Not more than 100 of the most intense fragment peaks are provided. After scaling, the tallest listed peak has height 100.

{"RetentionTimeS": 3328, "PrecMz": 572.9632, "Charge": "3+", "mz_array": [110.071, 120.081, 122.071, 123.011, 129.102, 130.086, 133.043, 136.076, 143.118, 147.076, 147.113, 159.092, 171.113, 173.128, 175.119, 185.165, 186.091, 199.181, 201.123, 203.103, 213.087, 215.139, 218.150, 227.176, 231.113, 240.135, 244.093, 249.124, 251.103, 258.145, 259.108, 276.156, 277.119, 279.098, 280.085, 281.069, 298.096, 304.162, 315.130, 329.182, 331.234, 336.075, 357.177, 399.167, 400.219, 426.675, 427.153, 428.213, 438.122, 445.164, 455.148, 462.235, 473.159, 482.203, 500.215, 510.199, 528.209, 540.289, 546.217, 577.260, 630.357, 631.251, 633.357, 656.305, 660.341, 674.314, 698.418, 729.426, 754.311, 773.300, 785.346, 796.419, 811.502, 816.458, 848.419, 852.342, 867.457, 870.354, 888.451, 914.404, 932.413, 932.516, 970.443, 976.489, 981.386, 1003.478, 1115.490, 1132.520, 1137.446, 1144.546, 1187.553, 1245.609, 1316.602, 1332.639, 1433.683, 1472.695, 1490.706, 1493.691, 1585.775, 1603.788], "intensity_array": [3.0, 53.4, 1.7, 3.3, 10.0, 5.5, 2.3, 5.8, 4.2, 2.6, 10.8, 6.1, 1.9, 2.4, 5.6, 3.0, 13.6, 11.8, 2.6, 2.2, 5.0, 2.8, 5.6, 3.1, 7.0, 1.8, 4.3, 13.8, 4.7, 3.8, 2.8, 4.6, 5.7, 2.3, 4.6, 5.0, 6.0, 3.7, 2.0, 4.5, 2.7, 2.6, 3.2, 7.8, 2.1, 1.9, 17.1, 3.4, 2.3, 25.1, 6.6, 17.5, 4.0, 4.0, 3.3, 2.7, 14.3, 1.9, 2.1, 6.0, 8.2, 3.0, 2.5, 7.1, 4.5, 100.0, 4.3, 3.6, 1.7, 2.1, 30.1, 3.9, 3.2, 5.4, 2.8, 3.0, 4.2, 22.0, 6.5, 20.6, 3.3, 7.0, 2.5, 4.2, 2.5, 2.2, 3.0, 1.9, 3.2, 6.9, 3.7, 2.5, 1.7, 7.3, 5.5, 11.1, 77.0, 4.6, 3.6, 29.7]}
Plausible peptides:
* ILGTSIEDIDRAEER [almost certain, 99%]
Modifications: none; Chemical formula: C71H121N21O28; Calculated mass: 1715.8690 Da; Mass error: -0.7 ppm; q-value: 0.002; Neutral mass: 1715.868 Da; Residues whose order the peaks leave open: I9-D10, R11-E13
Peaks accounted for: 175.119 y(1), 199.181 a(2), 227.176 b(2), 304.162 y(2), 660.341 y(5), 888.451 y(7), 1003.478 y(8), 1115.490 y(9)-NH3, 1132.520 y(9), 1245.609 y(10), 1332.639 y(11), 1433.683 y(12), 1472.695 y(13)-H2O, 1490.706 y(13), 1585.775 y(14)-H2O, 1603.788 y(14)

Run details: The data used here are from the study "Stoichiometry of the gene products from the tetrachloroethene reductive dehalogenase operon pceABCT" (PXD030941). The digestion used trypsin. Acquired on Orbitrap Exploris 480.